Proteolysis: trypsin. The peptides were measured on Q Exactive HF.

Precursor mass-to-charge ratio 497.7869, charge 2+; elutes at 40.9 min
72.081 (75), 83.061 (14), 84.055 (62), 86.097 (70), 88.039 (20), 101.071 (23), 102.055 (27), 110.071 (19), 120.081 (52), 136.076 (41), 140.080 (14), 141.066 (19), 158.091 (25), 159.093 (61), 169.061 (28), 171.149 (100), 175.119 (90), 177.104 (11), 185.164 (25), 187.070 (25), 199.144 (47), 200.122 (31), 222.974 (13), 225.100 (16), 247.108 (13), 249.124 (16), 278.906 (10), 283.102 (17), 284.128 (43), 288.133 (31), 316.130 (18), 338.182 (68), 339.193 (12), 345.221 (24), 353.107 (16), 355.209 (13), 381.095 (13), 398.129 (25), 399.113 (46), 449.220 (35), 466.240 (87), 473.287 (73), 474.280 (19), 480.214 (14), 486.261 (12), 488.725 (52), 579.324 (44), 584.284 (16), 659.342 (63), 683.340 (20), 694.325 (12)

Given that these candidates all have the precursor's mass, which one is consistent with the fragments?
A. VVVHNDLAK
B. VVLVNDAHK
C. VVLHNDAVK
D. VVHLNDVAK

B - VVLVNDAHK.

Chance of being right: 90%
Peaks accounted for:
- y3, 355.21
- y5, 584.28
- y6, 683.34
- b2, 199.14
- y3-NH3, 338.18
- y5-NH3 2+, 284.13
- a2, 171.15
- Imm-V, 72.08
- Imm-L/I, 86.10
- Imm-D, 88.04
- Imm-H, 110.07